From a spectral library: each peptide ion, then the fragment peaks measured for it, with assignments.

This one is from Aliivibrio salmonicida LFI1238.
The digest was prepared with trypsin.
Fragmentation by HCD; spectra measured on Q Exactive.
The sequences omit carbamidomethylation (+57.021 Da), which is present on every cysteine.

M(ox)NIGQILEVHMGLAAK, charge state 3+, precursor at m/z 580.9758
120.0810(531)
129.1023(854) = y1-H2O
130.0863(387) = y1-NH3
136.0757(249)
147.1127(545) = y1
169.0607(233)
173.1284(479)
175.1189(197)
181.0606(197)
183.1127(173)
185.1648(388)
186.0872(1000) = internal GQ
198.0872(407) = b2-CH4SO
199.1804(324) = internal IL-CO
200.1393(584) = y2-H2O
201.1233(344) = y2-NH3
213.1597(198)
217.0641(597)
218.1499(283) = y2
227.1753(245) = internal IL
228.1342(329) = internal NI
237.1349(228) = internal VH
242.1497(190) = internal QI
245.0589(239) = b2-NH3
262.0854(856) = b2
266.1496(176)
289.1870(187) = y3
294.1446(205)
299.1711(594) = internal IGQ
311.1711(327) = b3-CH4SO
364.1994(259) = y7^2
375.1693(531) = b3
459.2934(355) = y5
534.7971(179) = y10^2
590.3331(445) = y6
727.3914(587) = y7
826.4601(413) = y8
955.5026(470) = y9
1068.5872(482) = y10
1181.6711(177) = y11
Match probability: 0.99

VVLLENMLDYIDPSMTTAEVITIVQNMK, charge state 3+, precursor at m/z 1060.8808
228.1341(150) = internal VQ
229.1181(134) = internal LD
278.1530(158) = y2
282.1082(265) = internal DPS-H2O
298.1219(173) = internal PSM-H2O
300.1187(140) = internal DPS
302.1346(128) = internal TAE
312.2279(526) = b3
316.1321(142) = internal PSM
342.1773(166) = internal VQN
375.1692(155) = y3-NH3
392.1982(481) = y3
399.1695(289)
417.1797(158) = internal PSMT
425.3119(144) = b4
502.2448(259) = y4-H2O
503.2266(339) = y4-NH3
520.2546(513) = y4
554.3550(153) = b5
601.3016(132)
619.3229(1000) = y5
651.3708(186) = b6-NH3
668.3961(138) = b6
718.3073(188)
732.4067(495) = y6
782.4120(182) = b7-NH3
799.4357(360) = b7
833.3369(152)
833.4542(933) = y7
912.5244(140) = b8
946.5389(830) = y8
1027.5502(309) = b9
1045.6061(416) = y9
1174.6531(423) = y10
1190.6162(249) = b10
1245.6877(293) = y11
1303.6970(200) = b11
1346.7343(215) = y12
1418.7268(129) = b12
1447.7821(174) = y13
Match probability: 0.99

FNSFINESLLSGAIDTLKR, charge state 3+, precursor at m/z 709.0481
173.1283(65) = internal SL-CO
175.1187(233) = y1
201.1231(85) = internal SL
207.1125(155) = internal SF-CO
216.0977(82) = internal SGA
217.0969(403) = internal SF-H2O
226.0818(66) = internal NE-H2O
228.1340(88) = internal IN
233.1644(72)
234.1233(86) = a2
235.1074(119) = internal SF
244.0925(250) = internal NE
245.0917(278) = b2-NH3
262.1182(535) = b2
304.1287(83)
313.1137(201) = internal NES-H2O
331.1237(77) = internal NES
331.1398(220) = b3-H2O
332.1238(96) = b3-NH3
349.1501(282) = b3
357.1763(71) = internal INE
426.1977(167)
444.2058(66) = internal INES
451.1961(210)
480.7769(92) = y9^2
517.3453(355) = y4
537.3193(69) = y10^2
632.3719(271) = y5
637.3758(68) = y12^2
745.4556(187) = y6
758.9184(114) = y14^2
815.4609(111) = y15^2
816.4937(124) = y7
873.5140(554) = y8
932.5132(87) = y17^2
960.5461(1000) = y9
1073.6305(515) = y10
1186.7163(159) = y11
1273.7462(206) = y12
1516.8340(93) = y14
Match probability: 0.99

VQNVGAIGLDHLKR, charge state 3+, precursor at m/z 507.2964
110.0716(799) = Imm-H
117.1025(750)
120.0810(698)
129.1024(321)
136.0758(358)
145.0972(187)
147.1128(157)
159.0764(158)
173.0922(168)
175.1190(1000) = y1
186.1237(775) = internal NV-CO
187.0714(157)
191.1179(451)
200.1394(184) = a2
211.1077(417) = b2-NH3
214.1186(319) = internal NV
215.1392(160)
219.1128(253)
228.1343(810) = b2
271.1401(203) = internal NVG
296.1600(182)
303.2137(305) = y2
325.1507(167) = b3-NH3
342.1768(445) = b3
350.1926(165)
382.1719(160)
419.7483(324) = y7^2
420.9926(311)
473.3194(255)
476.2906(221) = y8^2
536.3187(275)
540.3198(479) = y10^2
553.3572(491) = y4
588.3468(453)
646.8749(188) = y12^2
668.3843(208) = y5
717.3885(302)
838.4892(722) = y7
951.5731(223) = y8
1079.6321(341) = y10
Match probability: 0.99